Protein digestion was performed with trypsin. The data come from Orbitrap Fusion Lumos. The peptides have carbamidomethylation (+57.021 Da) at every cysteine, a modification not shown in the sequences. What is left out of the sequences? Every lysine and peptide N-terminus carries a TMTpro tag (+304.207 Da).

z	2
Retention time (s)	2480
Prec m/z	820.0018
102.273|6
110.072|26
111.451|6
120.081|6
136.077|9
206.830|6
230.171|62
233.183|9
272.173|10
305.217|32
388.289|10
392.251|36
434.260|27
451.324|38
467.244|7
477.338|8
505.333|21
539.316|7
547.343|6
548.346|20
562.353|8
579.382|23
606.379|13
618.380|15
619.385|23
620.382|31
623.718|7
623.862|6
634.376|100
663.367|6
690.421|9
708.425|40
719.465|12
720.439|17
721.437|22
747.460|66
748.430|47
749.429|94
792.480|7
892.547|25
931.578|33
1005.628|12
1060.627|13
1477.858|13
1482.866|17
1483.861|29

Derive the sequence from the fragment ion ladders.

Precursor m/z 820.0018 at 2+ works out to 1637.989 Da neutral mass.

From a start of water plus a proton (19.018), the y ions read from the C-terminal end:
y1 451.324: +432.306 = K(+304.21)
y2 579.382: +128.058 = Q
y3 708.425: +129.043 = E
y5 892.547: +184.122 = a mass that would fit A + L/I
y6 1005.628: +113.081 = L/I
Final y -> MH+: 633.37 = residues left unassigned

b series (read from the N-terminus; start 1.007, a proton):
b1 392.251: +391.244 = S with the terminal +304.21
b2 505.333: +113.082 = L/I
b3 634.376: +129.043 = E
b4 747.460: +113.084 = L/I
b6 931.578: +184.118 = a mass that would fit A + L/I
b7 1060.627: +129.049 = E
Last b ion to MH+ minus water: 560.36 = a mass that would fit K(+304.21) + Q

That gives SLEL<gap 184.118>EQK; these steps do not settle the rest. I and L are not distinguished.

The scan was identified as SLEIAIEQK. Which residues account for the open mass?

Gap 184.118 -> AI (184.121)
The whole peptide comes to 1637.985 Da, against 1637.989 measured.

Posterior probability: 99%
Labelled peaks: 451.324: y1 +K, 579.382: y2 +Q, 708.425: y3 +E, 892.547: y5 +AI, 1005.628: y6 +I, 392.251: b1 +S, 505.333: b2 +L, 634.376: b3 +E, 747.460: b4 +I, 931.578: b6 +AI, 1060.627: b7 +E, 562.353: y2-NH3, 477.338: a2, 606.379: a3, 719.465: a4, 305.217: cleaved tag